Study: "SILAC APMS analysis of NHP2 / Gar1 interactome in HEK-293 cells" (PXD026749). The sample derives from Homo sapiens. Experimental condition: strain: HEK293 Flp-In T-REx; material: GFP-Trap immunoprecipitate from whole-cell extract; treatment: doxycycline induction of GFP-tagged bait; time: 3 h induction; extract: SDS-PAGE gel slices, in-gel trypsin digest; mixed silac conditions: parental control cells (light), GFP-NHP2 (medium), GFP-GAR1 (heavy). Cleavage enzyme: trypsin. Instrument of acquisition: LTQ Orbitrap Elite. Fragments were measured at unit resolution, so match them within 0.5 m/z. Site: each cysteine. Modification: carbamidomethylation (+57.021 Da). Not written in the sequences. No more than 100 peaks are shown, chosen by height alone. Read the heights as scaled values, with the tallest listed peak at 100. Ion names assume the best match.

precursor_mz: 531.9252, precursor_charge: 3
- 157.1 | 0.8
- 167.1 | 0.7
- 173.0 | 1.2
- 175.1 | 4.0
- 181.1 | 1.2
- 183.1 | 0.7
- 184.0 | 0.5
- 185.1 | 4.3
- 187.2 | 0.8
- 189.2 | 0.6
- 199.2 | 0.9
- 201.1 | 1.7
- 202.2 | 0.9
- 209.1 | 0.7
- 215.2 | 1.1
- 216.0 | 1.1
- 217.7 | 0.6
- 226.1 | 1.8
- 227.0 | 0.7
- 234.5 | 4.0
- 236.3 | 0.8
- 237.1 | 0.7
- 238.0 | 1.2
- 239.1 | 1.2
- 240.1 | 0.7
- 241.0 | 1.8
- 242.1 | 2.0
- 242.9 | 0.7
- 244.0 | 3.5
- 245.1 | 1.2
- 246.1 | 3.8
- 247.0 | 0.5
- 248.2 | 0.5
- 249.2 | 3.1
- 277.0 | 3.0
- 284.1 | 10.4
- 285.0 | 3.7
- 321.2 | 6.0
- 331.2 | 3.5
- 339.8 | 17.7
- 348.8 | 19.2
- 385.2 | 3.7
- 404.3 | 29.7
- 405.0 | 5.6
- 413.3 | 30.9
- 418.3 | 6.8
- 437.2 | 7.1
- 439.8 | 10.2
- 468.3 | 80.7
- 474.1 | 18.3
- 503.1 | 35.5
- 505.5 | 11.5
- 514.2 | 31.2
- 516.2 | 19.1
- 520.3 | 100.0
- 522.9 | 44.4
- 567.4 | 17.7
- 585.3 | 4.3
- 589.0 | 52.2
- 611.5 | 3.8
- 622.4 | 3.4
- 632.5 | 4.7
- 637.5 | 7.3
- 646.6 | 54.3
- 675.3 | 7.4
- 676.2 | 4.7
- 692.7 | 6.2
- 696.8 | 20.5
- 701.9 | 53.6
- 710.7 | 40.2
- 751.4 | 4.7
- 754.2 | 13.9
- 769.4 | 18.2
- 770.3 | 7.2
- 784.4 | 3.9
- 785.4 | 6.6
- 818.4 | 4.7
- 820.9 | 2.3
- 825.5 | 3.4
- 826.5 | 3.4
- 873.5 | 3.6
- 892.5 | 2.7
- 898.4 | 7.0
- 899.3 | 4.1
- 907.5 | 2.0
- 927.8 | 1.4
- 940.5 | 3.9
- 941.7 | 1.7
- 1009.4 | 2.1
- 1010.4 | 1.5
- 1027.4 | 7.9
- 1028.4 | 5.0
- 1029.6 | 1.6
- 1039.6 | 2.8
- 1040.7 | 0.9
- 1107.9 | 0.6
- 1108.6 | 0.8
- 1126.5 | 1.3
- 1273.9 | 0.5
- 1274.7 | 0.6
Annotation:
- 185.1: y1 +R(+10)
- 321.2: y2 +K(+8)
- 468.3: y3 +F
- 567.4: y4 +V
- 284.1: y4^2
- 348.8: y5^2 +E
- 825.5: y6 +E
- 413.3: y6^2
- 940.5: y7 +D
- 1039.6: y8 +V
- 520.3: y8^2
- 589.0: y9^2 +H
- 646.6: y10^2 +D
- 710.7: y11^2 +Q
- 474.1: y11^3
- 754.2: y12^2 +S
- 503.1: y12^3
- 175.1: b2 +SS
- 418.3: b4 +QD
- 769.4: b7 +HVD
- 385.2: b7^2
- 898.4: b8 +E
- 1027.4: b9 +E
- 514.2: b9^2
- 1126.5: b10 +V
- 339.8: y5-H2O^2
- 404.3: y6-H2O^2
- 751.4: b7-H2O
- 1009.4: b9-H2O
- 505.5: b9-H2O^2 or b9-NH3^2
- 696.8: b12-NH3^2 or b12-H2O^2
- 770.3: b7 iso1
- 899.3: b8 iso1
- 1028.4: b9 iso1
- 1040.7: y8 iso1
Call: SSQDHVDEEVFK(+8)R(+10)
Probability: 0.99
Error: -0.7 ppm
Intensity explained: 71%
Backbone bonds with an ion: 12 of 12
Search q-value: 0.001
Precursor neutral mass: 1592.754 Da
Residues whose order the peaks leave open: none